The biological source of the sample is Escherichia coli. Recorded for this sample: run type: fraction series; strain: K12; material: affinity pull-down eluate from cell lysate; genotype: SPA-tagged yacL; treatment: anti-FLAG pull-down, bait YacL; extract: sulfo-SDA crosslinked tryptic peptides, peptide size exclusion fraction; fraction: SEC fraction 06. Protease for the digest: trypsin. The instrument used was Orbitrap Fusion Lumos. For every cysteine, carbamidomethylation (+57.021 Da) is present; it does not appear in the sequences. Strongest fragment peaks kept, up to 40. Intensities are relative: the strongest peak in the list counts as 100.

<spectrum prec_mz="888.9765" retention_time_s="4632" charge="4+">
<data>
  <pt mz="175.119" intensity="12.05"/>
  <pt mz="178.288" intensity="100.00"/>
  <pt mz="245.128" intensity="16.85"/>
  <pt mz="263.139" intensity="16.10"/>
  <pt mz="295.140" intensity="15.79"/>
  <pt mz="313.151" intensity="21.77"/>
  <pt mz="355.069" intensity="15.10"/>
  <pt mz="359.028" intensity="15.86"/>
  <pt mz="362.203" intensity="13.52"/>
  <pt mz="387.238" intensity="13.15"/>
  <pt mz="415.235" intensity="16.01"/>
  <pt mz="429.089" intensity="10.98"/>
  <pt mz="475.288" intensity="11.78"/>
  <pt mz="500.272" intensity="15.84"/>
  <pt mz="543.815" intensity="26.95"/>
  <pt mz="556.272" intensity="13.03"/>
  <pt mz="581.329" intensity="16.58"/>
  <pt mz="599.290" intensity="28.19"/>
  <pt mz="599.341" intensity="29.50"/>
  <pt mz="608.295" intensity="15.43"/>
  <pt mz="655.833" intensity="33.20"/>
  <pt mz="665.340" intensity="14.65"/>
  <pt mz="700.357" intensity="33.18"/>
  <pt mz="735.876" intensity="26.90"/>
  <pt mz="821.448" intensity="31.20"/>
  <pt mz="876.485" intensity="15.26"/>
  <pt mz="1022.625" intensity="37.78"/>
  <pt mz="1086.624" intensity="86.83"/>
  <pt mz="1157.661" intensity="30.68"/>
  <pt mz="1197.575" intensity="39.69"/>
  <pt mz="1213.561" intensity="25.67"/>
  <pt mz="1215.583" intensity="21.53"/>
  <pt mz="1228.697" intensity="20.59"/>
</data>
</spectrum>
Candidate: LGTEVVSDQQGTIAALLGASPGASTAAPIM[Oxidation]LNLLEK [0.60]
Peak labels: y7 (876.485); y9 (1086.624); y9++ (543.815); y10 (1157.661); y11 (1228.697); y16++ (821.448); b5 (500.272); b6 (599.341); b12 (1215.583); y9-CH4SO (1022.625); b6-H2O (581.329); b12-H2O (1197.575); internal GASP (313.151)